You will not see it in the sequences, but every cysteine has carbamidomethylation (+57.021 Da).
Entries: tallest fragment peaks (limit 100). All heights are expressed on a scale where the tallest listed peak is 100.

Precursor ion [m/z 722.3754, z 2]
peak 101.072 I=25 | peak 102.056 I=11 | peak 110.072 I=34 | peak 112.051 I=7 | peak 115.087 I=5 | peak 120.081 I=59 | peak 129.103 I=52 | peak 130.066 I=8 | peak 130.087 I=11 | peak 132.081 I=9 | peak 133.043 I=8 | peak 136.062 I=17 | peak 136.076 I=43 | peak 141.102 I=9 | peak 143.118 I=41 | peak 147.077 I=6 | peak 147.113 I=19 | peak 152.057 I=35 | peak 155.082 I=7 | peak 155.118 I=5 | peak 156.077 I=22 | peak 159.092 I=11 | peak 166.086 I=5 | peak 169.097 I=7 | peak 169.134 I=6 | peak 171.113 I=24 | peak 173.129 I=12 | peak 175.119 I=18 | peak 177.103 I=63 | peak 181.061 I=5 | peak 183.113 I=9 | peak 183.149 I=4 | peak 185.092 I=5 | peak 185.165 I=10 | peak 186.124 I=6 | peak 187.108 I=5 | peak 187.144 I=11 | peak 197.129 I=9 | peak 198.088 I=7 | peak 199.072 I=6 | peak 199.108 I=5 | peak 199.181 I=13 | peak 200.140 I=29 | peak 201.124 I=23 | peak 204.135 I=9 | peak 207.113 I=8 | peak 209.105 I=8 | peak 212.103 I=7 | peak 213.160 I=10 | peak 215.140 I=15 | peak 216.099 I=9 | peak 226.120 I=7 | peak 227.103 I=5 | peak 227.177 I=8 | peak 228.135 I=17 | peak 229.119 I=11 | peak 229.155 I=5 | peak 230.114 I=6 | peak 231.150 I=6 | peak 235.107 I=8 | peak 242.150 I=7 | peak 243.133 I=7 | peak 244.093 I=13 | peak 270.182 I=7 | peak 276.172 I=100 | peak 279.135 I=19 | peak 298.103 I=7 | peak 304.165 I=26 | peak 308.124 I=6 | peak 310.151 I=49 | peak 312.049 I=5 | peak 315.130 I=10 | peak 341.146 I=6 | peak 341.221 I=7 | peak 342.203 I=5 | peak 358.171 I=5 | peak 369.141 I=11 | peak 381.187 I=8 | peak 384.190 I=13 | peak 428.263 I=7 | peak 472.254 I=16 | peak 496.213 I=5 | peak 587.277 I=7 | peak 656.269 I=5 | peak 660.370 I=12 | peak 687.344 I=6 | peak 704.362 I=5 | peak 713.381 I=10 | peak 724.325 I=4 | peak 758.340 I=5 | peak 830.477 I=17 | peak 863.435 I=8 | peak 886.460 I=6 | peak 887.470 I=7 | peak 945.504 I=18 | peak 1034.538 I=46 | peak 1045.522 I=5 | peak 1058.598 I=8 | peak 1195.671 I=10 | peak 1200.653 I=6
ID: QDAALDGITVAVDR, probable
Theoretical neutral mass: 1442.7365 Da
Mass error: -0.2 ppm
Explained intensity: 12%
Bonds covered: 7 of 13
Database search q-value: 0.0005
Protein match: Synaptosomal-associated protein 47 (Snap47, Q8R570)
Precursor neutral mass: 1442.736 Da
Order not shown by the fragments: Q1-D2, G7-I8, T9-D13
Fragment matches:
m/z 101.072: a(1)
m/z 175.119: y(1)
m/z 216.099: a(2)
m/z 244.093: b(2)
m/z 298.103: b(3)-NH3
m/z 315.130: b(3)
m/z 369.141: b(4)-NH3
m/z 660.370: y(6)
m/z 713.381: prec-H2O^2
m/z 830.477: y(8)
m/z 945.504: y(9)
m/z 1058.598: y(10)
m/z 1200.653: y(12)

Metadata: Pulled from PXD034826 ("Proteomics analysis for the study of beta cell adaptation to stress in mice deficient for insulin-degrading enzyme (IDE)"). Organism(s): Mus musculus. Conditions of this sample: strain: NOD; material: pancreatic islets. Proteolytic enzyme: trypsin. The instrument was timsTOF. Fragment peaks have been charge-reduced to 1+ wherever their charge could be determined.